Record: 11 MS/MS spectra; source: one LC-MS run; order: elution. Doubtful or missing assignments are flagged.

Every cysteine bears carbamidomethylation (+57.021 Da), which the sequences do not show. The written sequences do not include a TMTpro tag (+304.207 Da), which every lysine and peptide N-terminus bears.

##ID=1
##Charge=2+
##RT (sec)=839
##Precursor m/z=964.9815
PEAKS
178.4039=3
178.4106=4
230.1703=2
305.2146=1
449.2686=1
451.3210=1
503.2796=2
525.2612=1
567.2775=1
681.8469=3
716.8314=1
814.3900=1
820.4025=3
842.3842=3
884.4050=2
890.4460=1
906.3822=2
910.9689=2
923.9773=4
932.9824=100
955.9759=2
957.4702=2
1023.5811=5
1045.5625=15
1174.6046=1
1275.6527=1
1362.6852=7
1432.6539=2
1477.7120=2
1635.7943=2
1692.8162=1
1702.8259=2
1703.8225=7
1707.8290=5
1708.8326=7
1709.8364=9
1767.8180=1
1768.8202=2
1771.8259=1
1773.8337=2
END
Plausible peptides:
1. M[Oxidation]DSTEPPYSQK with a sodium ion in place of a proton (+21.982 Da); the site is not settled - 40%
Matched peaks:
- intact tag, 305.2146
- y1, 451.3210
- b2-CH4SO, 503.2796
- b2, 567.2775
- y9++, 681.8469
- b5-CH4SO, 842.3842
- b5, 906.3822
- precursor-CH4SO++, 932.9824
- precursor-H2O++, 955.9759
- y6, 1023.5811
- y7, 1174.6046
- y8, 1275.6527
- y9, 1362.6852
- y10, 1477.7120

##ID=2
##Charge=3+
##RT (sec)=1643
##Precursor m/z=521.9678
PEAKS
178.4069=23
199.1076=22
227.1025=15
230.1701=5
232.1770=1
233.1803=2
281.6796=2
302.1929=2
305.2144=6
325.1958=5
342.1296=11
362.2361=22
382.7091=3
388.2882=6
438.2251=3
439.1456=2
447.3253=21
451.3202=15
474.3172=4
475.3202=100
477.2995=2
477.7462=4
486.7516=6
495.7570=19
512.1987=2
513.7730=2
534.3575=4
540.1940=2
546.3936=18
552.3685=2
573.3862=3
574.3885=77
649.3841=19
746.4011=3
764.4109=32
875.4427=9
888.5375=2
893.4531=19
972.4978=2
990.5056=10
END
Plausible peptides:
1. GLVPEDD[Dehydrated]TK - 50%
2. GLVPEDDT[Dehydrated]K - 35%
The doubt is over which residue is modified.
Matched peaks for the leading candidate:
- internal PE-CO, 199.1076
- internal PE, 227.1025
- intact tag, 305.2144
- y3++, 325.1958
- internal PED, 342.1296
- b1, 362.2361
- y4++, 382.7091
- y5-H2O++, 438.2251
- internal PEDD[Dehydrated], 439.1456
- a2, 447.3253
- y1, 451.3202
- b2, 475.3202
- y6-H2O++, 486.7516
- y6++, 495.7570
- y2-H2O, 534.3575
- internal PEDD[Dehydrated]T, 540.1940
- a3, 546.3936
- y2, 552.3685
- b3, 574.3885
- y3, 649.3841
- y4-H2O, 746.4011
- y4, 764.4109
- y5-H2O, 875.4427
- y5, 893.4531
- y6-H2O, 972.4978
- y6, 990.5056

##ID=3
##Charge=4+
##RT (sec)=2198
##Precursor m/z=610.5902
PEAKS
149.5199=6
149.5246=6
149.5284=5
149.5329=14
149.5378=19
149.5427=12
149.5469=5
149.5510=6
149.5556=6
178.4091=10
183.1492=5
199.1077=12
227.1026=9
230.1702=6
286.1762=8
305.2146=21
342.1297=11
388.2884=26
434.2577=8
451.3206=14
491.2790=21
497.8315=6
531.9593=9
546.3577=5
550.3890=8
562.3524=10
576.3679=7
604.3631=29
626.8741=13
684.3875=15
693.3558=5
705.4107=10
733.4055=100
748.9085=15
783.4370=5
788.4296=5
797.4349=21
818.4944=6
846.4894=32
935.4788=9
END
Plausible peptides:
1. EGLELPEDEEE[Dehydrated]KK - 80%
2. EGLELPEDEE[Dehydrated]EKK - 5%
The doubt is over which residue is modified.
Matched peaks for the leading candidate:
- internal PE-CO, 199.1077
- internal PE, 227.1026
- intact tag, 305.2146
- internal PED, 342.1297
- b1, 434.2577
- y1, 451.3206
- b2, 491.2790
- y3++, 497.8315
- y8+++, 531.9593
- y4++, 562.3524
- a3, 576.3679
- b3, 604.3631
- y5++, 626.8741
- y6++, 684.3875
- a4, 705.4107
- b4, 733.4055
- y7++, 748.9085
- y8-H2O++, 788.4296
- y8++, 797.4349
- a5, 818.4944
- b5, 846.4894

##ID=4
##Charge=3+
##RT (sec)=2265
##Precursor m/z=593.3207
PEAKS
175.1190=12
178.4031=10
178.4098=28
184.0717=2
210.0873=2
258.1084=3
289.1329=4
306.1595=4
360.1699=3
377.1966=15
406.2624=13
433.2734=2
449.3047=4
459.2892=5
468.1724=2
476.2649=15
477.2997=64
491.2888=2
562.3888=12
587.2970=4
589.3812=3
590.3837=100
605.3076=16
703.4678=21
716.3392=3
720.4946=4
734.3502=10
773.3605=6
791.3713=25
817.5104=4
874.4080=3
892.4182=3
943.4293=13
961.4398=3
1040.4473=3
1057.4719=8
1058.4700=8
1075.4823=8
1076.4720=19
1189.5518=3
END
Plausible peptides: not identified

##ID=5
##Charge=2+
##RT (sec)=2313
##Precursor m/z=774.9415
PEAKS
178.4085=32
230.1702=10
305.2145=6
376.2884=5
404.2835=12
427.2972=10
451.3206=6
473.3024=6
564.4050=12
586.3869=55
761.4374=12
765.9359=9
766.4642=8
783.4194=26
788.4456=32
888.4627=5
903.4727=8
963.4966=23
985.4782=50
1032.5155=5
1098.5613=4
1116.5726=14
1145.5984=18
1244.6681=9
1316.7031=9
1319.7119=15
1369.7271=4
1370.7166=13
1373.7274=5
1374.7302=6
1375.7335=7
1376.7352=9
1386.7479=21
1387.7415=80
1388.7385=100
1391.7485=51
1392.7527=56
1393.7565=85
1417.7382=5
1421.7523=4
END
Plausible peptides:
1. VLEDSDLK plus a sodium ion in place of a proton (+21.982 Da), site not determined - 90%
Matched peaks:
- intact tag, 305.2145
- a1, 376.2884
- b1, 404.2835
- y1, 451.3206
- y2, 564.4050
- precursor-H2O++, 765.9359
- y4, 766.4642
- b4, 783.4194
- y5, 903.4727
- b6, 985.4782
- y6, 1032.5155
- b7, 1098.5613
- y7, 1145.5984

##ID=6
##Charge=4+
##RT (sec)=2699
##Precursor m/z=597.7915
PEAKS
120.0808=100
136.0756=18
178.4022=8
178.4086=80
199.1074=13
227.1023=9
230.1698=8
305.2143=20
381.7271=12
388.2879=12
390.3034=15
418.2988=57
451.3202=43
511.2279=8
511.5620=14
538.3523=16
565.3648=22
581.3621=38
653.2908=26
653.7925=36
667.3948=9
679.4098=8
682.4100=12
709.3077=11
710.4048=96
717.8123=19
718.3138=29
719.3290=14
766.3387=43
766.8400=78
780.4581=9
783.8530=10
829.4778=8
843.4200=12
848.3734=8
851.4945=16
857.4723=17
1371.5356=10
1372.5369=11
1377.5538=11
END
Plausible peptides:
1. IYEFPETDDEEENK + a sodium ion in place of a proton (+21.982 Da) (site open) - 90%
Matched peaks:
- immonium F, 120.0808
- immonium Y, 136.0756
- internal PE-CO, 199.1074
- internal PE, 227.1023
- intact tag, 305.2143
- a1, 390.3034
- b1, 418.2988
- y1, 451.3202
- y2, 565.3648
- b2, 581.3621
- y8++, 653.2908
- y8++ isotope, 653.7925
- a3, 682.4100
- b3, 710.4048
- y9++, 717.8123
- y9++ isotope, 718.3138
- y10++, 766.3387
- y10++ isotope, 766.8400
- a4, 829.4778
- b4, 857.4723

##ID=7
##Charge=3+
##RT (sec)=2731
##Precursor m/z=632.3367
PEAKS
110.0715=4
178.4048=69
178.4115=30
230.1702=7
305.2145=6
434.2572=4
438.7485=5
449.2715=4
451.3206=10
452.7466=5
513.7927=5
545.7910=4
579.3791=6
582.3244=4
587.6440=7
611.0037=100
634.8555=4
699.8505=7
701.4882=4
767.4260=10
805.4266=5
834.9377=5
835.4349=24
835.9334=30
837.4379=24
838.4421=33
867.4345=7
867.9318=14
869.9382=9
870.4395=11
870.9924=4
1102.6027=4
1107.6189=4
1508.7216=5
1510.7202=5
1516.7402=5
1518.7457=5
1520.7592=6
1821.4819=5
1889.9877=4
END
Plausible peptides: no reliable match

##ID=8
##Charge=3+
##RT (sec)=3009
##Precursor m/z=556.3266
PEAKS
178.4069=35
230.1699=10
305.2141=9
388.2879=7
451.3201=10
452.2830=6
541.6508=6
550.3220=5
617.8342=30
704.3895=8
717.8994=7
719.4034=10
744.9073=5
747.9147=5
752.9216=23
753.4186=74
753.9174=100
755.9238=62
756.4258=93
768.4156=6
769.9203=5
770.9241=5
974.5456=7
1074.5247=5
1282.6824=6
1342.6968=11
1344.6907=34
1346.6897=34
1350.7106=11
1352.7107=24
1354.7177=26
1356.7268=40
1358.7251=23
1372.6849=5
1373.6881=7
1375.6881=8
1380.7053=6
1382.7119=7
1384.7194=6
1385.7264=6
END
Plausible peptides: unidentified

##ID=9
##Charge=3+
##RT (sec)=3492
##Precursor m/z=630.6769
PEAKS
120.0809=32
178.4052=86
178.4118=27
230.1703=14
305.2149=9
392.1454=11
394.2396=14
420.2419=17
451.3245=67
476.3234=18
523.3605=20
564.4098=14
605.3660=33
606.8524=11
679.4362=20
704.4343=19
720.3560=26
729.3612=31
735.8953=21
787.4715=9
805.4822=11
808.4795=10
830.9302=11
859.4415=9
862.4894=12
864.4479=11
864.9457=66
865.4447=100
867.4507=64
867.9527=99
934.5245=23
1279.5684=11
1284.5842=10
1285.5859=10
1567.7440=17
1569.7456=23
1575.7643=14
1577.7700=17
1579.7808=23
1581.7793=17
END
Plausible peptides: none found

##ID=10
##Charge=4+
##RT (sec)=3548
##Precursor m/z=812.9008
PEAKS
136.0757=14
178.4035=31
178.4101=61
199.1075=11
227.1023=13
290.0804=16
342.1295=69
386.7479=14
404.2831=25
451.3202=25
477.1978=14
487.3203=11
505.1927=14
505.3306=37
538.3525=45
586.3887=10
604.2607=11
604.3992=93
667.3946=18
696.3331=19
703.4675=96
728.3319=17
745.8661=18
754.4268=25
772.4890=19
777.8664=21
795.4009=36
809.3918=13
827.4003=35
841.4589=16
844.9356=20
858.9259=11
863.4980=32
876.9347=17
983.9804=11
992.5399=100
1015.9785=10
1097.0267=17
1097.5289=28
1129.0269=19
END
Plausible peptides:
1. VTVVCEPEDYVVVSTEM[Oxidation]QSSESK with a sodium ion in place of a proton (+21.982 Da) (unlocalised) - 90%
Matched peaks:
- immonium Y, 136.0757
- internal EP-CO, 199.1075
- internal EP, 227.1023
- internal CE, 290.0804
- internal PED, 342.1295
- b1, 404.2831
- y1, 451.3202
- b2-H2O, 487.3203
- internal PEDY, 505.1927
- b2, 505.3306
- y2, 538.3525
- b3-H2O, 586.3887
- internal PEDYV, 604.2607
- b3, 604.3992
- y3, 667.3946
- y10-CH4SO++, 696.3331
- b4, 703.4675
- y10++, 728.3319
- y11-CH4SO++, 745.8661
- y4, 754.4268
- y11++, 777.8664
- y12-CH4SO++, 795.4009
- y12++, 827.4003
- y5, 841.4589
- y13-CH4SO++, 844.9356
- b5, 863.4980
- y13++, 876.9347
- y15-CH4SO++, 983.9804
- b6, 992.5399
- y15++, 1015.9785
- y17-CH4SO++, 1097.0267
- y17-CH4SO++ isotope, 1097.5289
- y17++, 1129.0269

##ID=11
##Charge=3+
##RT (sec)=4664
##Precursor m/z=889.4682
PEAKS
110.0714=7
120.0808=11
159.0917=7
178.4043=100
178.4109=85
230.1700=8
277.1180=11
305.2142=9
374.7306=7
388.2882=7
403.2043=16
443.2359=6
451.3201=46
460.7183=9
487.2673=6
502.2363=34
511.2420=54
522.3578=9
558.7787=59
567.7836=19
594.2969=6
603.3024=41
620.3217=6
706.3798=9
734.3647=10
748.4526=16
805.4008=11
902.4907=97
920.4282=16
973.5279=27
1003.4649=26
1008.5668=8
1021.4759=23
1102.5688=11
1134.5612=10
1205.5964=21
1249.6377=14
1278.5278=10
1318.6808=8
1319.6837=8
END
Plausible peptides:
1. AEDNADTLALVFEAPN[Ammonia-loss]QEK - 60%
2. AEDNADTLALVFEAPNQ[Ammonia-loss]EK - 10%
The doubt is over which residue is modified.
Matched peaks for the leading candidate:
- immonium F, 120.0808
- intact tag, 305.2142
- y5-NH3++, 443.2359
- y1, 451.3201
- y6++, 487.2673
- b3, 620.3217
- b4, 734.3647
- b5, 805.4008
- y5, 902.4907
- b6, 920.4282
- y6, 973.5279
- b7-H2O, 1003.4649
- b7, 1021.4759
- y7, 1102.5688
- b8, 1134.5612
- b9, 1205.5964
- y8, 1249.6377
- b10, 1318.6808
- b10 isotope, 1319.6837

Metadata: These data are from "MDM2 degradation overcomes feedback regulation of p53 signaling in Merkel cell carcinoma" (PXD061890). Sample organism: Homo sapiens. Proteins were cut into peptides with trypsin. The peptide ions were fragmented by HCD; the mass spectrometer was Orbitrap Fusion Lumos.